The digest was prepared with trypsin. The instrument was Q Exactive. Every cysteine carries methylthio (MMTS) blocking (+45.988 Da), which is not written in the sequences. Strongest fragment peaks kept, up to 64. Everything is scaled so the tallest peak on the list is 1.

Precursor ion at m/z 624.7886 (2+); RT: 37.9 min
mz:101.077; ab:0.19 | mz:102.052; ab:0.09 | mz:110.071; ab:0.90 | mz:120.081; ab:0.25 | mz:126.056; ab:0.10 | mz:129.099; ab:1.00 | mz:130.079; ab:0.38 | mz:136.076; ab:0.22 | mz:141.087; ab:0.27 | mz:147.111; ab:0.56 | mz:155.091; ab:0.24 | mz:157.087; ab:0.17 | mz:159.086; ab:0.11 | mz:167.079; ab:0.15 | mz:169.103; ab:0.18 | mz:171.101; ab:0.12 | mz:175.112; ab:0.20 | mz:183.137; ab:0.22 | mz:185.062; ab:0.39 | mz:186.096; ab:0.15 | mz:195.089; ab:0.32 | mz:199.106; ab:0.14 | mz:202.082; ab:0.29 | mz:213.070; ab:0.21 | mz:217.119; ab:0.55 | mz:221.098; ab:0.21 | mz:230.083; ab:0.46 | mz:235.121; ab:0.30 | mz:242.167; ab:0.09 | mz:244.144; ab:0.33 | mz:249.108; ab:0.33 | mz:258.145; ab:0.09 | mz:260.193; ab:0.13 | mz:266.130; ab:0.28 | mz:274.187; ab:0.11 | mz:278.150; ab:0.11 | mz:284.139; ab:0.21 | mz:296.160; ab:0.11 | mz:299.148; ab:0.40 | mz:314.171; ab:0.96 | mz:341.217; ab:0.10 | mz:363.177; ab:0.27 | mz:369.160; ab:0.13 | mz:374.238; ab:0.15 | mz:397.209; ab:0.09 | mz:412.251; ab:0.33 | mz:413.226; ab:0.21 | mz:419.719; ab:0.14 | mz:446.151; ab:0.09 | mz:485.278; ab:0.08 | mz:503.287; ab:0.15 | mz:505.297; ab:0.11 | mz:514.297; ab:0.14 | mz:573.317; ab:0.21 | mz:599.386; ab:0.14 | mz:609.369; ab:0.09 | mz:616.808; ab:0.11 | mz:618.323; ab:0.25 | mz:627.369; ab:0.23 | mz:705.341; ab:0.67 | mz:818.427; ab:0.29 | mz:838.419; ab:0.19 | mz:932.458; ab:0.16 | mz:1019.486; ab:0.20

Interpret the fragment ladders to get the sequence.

The precursor's neutral mass is 1247.563 Da, given m/z 624.7886 and charge 2+.

The y ions, taken from the C-terminus, build up from water plus a proton (19.018):
y1 147.111: +128.093 = K
y2 260.193: +113.082 = L/I
y3 374.238: +114.045 = N
y4 503.287: +129.049 = E
y6 705.341: +202.054 = possibly D + S (order not shown)
y7 818.427: +113.086 = L/I
y8 932.458: +114.031 = N
y9 1019.486: +87.028 = S
From the last y ion up to MH+: 229.08 = possibly D + N (order not shown)

Partial sequence: <gap 229.08>SNL<gap 202.054>ENLK. I and L are not distinguished.

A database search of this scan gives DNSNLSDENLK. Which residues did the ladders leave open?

229.08 = DN (calculated 229.070)
202.054 = SD (calculated 202.059)
Peptide mass: 1247.563 Da (calculated).

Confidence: very strong
Ion assignments: y1 (147.11) | a2 (202.08) | y2 (260.19) | y3 (374.24) | y4-H2O (485.28) | y4 (503.29) | y6 (705.34) | y7 (818.43) | y8 (932.46) | y9 (1019.49)